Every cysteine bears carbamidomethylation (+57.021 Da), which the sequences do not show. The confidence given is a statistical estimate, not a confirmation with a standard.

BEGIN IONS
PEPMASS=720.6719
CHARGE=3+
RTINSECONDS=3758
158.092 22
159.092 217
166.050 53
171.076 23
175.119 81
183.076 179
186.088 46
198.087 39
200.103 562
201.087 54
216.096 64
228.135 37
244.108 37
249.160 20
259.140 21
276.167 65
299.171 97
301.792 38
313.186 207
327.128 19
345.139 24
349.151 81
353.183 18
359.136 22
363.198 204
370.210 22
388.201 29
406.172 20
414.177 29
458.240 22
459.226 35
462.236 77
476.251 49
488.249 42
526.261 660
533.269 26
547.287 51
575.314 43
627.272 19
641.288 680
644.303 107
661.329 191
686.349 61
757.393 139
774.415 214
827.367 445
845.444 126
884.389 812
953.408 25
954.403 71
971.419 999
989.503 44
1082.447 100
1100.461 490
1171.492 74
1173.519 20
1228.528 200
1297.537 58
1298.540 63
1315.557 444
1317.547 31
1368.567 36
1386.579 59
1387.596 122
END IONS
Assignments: 175.119 = y(1) | 276.167 = y(2) | 363.198 = y(3) | 526.261 = y(4) | 641.288 = y(5) | 827.367 = y(6) | 884.389 = y(7) | 971.419 = y(8) | 1100.461 = y(9) | 1171.492 = y(10) | 1228.528 = y(11) | 1315.557 = y(12) | 1386.579 = y(13) | 200.103 = b(2) | 313.186 = b(3) | 476.251 = b(4) | 547.287 = b(5) | 661.329 = b(6) | 774.415 = b(7) | 845.444 = b(8) | 989.503 = b(10) | 158.092 = y(1)-17 | 259.140 = y(2)-17 | 953.408 = y(8)-18 | 954.403 = y(8)-17 | 1082.447 = y(9)-18 | 1297.537 = y(12)-18 | 1298.540 = y(12)-17 | 1368.567 = y(13)-18 | 183.076 = b(2)-17 | 458.240 = b(4)-18 | 459.226 = b(4)-17 | 644.303 = b(6)-17 | 757.393 = b(7)-17 | 186.088 = AN internal | 198.087 = ASG-18 internal | 201.087 = AE internal | 216.096 = ASG internal | 228.135 = NL internal | 244.108 = GW internal | 299.171 = ANL internal | 345.139 = SGAE internal | 349.151 = YAN internal | 359.136 = GWD internal | 370.210 = ANLA internal | 462.236 = LYAN internal | 159.092 = immonium W
Proposed sequence: AQLYANLASGAESGWDYSTR (99%)
PTMs: none
Monoisotopic mass: 2158.9920 Da
Share of listed intensity explained: 93%
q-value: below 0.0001
From protein: Trehalase (SMACR_00220, A0A8S9A3Y8)
Location: 327-346
Taxon: Sordaria macrospora
Order taken from the database: A1-Q2

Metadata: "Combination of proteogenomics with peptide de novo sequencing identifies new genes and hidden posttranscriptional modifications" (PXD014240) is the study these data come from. The sample was taken from Sordaria macrospora. Sample details: strain: R19027 (wild type); genotype: wild type; genome: PRJNA391581; material: mycelium; time: 7 days; medium: BMM liquid medium; method: trypsin digestion, pH 8. The digestion used trypsin.